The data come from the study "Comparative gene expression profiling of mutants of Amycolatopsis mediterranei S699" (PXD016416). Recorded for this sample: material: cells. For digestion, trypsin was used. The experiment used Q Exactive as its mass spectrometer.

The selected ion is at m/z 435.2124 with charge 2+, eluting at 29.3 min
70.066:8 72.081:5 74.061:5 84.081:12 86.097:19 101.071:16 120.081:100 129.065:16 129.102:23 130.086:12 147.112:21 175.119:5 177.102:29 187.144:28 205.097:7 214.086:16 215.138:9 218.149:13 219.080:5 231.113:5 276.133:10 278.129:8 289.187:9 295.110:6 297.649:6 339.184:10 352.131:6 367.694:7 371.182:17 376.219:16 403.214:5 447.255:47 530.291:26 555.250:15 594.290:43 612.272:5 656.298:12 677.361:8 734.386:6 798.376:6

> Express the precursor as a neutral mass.
868.410 Da, which is the difference m/z − 1.00728 multiplied by 2.

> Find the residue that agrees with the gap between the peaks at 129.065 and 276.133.
With a residue mass of 147.068, phenylalanine (F) matches the gap of 147.068.

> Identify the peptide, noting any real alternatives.
AGFM(+15.99)ASAAK (near certain)

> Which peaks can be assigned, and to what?
imm(F)	120.08
y5	447.26
y6	594.29
internal GF-CO	177.10
y6-CH4SO	530.29
y1-H2O	129.10
y1	147.11
y7^2+	371.18
y4	376.22
b2	129.07
a2	101.07
y2	218.15
y1-NH3	130.09
imm(K-NH3)	84.08
b3	276.13
y7-CH4SO^2+	339.18
y3	289.19
y7-CH4SO	677.36
internal GF	205.10
y6^2+	297.65
internal GFM(+15.99)	352.13
y8-CH4SO	734.39
internal FM(+15.99)	295.11
y8	798.38
prec-CH4SO^2+	403.21
internal M(+15.99)A	219.08

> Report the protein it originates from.
Acyl-CoA dehydrogenase (RAM_05075, A0A9R0NRW4), residues 317 to 325.

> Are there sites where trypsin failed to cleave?
Zero.